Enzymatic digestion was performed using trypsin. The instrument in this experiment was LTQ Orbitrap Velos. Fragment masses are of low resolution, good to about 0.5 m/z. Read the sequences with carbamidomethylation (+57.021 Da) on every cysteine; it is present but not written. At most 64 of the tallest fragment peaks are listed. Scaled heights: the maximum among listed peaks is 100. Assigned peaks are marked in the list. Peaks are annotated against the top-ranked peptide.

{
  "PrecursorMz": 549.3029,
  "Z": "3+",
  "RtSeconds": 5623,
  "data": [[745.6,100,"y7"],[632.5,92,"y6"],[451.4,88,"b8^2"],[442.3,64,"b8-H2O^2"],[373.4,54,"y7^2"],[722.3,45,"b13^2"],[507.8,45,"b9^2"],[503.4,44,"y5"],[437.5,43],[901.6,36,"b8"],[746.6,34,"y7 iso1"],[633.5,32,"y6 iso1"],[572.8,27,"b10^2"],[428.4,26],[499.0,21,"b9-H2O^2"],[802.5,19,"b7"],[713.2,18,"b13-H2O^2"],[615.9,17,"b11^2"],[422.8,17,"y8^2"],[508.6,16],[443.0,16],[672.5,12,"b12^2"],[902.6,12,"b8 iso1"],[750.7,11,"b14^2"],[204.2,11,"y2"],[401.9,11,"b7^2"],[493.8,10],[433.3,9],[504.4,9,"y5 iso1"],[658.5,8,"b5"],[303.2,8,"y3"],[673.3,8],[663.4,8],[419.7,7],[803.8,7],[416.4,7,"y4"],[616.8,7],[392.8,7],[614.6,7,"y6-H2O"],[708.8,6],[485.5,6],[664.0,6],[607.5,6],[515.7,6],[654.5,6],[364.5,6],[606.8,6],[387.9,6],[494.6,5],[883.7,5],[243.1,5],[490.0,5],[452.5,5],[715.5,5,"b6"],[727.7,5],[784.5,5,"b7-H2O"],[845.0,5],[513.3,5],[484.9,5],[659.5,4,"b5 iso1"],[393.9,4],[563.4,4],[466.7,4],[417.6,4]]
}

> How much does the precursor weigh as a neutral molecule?
The neutral mass is 1644.887 Da, from (m/z − 1.00728) × 3.

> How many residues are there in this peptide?
The peptide is 15 residues long.

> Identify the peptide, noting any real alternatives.
  LRCLDGSVIESLVGK | almost certain, 99%

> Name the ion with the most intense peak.
At m/z 745.6 the ion is y7, which denotes the last 7 residues (IESLVGK), charge 1+.

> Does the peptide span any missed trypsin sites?
1; cleavage was missed after R2.